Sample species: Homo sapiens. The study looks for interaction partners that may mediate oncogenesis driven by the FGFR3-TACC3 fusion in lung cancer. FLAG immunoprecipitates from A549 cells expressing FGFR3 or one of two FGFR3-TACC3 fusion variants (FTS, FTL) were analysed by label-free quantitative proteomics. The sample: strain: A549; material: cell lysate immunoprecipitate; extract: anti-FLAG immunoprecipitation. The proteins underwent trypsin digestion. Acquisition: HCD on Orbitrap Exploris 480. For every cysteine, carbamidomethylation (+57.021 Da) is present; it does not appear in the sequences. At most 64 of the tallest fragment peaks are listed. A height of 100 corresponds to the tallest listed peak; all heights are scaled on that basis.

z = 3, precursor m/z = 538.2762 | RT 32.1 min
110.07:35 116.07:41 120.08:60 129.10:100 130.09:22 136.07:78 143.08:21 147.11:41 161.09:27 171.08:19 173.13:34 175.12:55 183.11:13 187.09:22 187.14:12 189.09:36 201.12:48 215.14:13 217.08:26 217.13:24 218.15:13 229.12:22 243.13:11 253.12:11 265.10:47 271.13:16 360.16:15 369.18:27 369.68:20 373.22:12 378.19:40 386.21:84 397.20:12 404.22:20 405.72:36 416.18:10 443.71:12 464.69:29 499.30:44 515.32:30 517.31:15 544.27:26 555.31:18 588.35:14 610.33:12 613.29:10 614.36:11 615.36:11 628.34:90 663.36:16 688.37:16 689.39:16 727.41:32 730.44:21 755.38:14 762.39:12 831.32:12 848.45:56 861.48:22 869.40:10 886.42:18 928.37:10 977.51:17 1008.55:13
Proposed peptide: KFLHDNMVEIPNR
Certainty: 99%
Molecular formula: C71H113N21O20S
Precursor error: -7.7 ppm
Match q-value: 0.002
Source protein: DNA ligase 3 (LIG3, P49916)
Organism: Homo sapiens
Labelled peaks:
immonium H 110.07
immonium F 120.08
y1 175.12
internal-MVE 360.16
y3-NH3 369.18
b6-NH3^2 369.68
b6^2 378.19
y3 386.21
b7^2 443.71
y4 499.30
y5-H2O 610.33
y5 628.34
y6 727.41
b6 755.38
b7 886.42